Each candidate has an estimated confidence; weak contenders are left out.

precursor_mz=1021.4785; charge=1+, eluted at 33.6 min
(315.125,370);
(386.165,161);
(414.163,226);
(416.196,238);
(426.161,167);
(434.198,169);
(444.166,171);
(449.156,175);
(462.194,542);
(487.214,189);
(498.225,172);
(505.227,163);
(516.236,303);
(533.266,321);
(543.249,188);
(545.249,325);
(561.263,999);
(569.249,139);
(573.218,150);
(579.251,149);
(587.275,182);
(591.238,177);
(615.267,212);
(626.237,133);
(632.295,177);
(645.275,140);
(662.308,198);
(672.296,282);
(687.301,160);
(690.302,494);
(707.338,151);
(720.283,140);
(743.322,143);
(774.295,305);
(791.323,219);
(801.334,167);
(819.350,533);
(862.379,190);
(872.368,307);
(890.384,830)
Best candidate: GEQFVEEAL [confident, 99%]
Precursor error: -5.1 ppm; Matched intensity: 56%; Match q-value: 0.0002; Organism: Homo sapiens; Neutral mass: 1020.471 Da; Residues whose order the peaks leave open: G1-Q3
Fragment ions:
* 315.125 = b3
* 434.198 = a4
* 462.194 = b4
* 505.227 = internal-FVEE
* 533.266 = a5
* 543.249 = b5-H2O
* 561.263 = b5
* 662.308 = a6
* 672.296 = b6-H2O
* 690.302 = b6
* 707.338 = y6
* 801.334 = b7-H2O
* 819.350 = b7
* 862.379 = a8
* 872.368 = b8-H2O
* 890.384 = b8

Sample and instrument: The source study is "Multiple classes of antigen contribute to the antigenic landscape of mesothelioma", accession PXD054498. organism=Homo sapiens. Sample details: material: pleural effusion cells; clinical group: epithelioid malignant pleural mesothelioma; extract: HLA class I peptides (W6/32 immunoprecipitation). Digestion protocol: none (no protease). The measurements were made on Bruker Daltonics timsTOF series.